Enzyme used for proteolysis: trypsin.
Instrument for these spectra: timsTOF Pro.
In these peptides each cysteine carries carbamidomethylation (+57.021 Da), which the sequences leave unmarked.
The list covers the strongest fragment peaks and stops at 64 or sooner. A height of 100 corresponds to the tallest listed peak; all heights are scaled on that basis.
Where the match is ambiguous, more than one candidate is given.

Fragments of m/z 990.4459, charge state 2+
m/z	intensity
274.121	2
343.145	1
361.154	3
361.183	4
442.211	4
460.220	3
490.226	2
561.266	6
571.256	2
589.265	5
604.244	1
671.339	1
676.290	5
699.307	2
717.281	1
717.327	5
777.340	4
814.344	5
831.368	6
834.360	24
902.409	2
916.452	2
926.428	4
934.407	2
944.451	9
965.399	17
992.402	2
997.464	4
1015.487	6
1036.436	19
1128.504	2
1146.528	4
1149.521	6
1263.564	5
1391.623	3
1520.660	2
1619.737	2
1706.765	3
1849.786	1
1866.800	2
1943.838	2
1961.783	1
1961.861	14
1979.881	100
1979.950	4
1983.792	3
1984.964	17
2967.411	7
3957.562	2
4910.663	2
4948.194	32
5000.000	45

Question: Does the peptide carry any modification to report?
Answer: Modifications to report: none.

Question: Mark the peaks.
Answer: 361.183 [y3], 490.226 [y4], 561.266 [y5], 676.290 [y6], 777.340 [y7], 834.360 [y8], 965.399 [y9], 1036.436 [y10], 1149.521 [y11], 1263.564 [y12], 1391.623 [y13], 1520.660 [y14], 1619.737 [y15], 1706.765 [y16], 1866.800 [y17], 274.121 [b2], 361.154 [b3], 460.220 [b4], 589.265 [b5], 717.327 [b6], 831.368 [b7], 944.451 [b8], 1015.487 [b9], 1146.528 [b10], 1849.786 [y17-NH3], 343.145 [b3-H2O], 442.211 [b4-H2O], 571.256 [b5-H2O], 699.307 [b6-H2O], 814.344 [b7-NH3], 916.452 [a8], 1979.881 [precursor]

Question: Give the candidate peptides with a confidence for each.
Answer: LCSVEQNLAMGTDAEGER
Confidence: almost certain
Lower-ranked matches: none